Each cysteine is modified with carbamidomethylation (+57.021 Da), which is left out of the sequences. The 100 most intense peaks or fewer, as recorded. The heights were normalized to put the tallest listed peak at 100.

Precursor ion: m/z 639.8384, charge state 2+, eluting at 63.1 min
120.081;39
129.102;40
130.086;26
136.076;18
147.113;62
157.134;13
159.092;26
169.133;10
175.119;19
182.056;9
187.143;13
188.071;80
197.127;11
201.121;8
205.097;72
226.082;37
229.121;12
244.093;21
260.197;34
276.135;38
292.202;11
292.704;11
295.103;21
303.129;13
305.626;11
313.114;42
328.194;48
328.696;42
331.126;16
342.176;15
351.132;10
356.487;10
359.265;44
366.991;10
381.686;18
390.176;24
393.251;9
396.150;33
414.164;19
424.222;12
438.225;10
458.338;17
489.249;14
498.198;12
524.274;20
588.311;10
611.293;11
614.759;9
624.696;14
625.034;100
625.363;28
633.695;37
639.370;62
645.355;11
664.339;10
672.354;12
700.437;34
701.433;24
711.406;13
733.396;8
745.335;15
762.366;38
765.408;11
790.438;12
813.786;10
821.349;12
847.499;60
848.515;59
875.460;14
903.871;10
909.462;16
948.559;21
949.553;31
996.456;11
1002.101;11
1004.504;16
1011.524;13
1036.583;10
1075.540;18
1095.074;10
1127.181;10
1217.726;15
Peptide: (+27.99)-TNSTFNQVVLK (90%)
Share of listed intensity explained: 31%
Bond coverage: 8 of 10
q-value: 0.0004
Protein: Large ribosomal subunit protein eL18 (Rpl18, P35980)
Location: 39-49
Neutral mass: 1277.662 Da
Annotated peaks:
120.081,Imm-F
129.102,y1-H2O
130.086,y1-NH3
147.113,y1
226.082,b2-H2O
244.093,b2
260.197,y2
303.129,a3
313.114,b3-H2O
331.126,b3
342.176,internal-NQV
359.265,y3
390.176,internal-FNQ
414.164,b4-H2O
458.338,y4
489.249,internal-FNQV
700.437,y6
821.349,b7
847.499,y7
948.559,y8

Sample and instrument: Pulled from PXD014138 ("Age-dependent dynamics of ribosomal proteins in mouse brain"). The specimen is from Mus musculus. Conditions of this sample: strain: CD-1 IGS. Cleavage enzyme: trypsin. Measured on Orbitrap Fusion.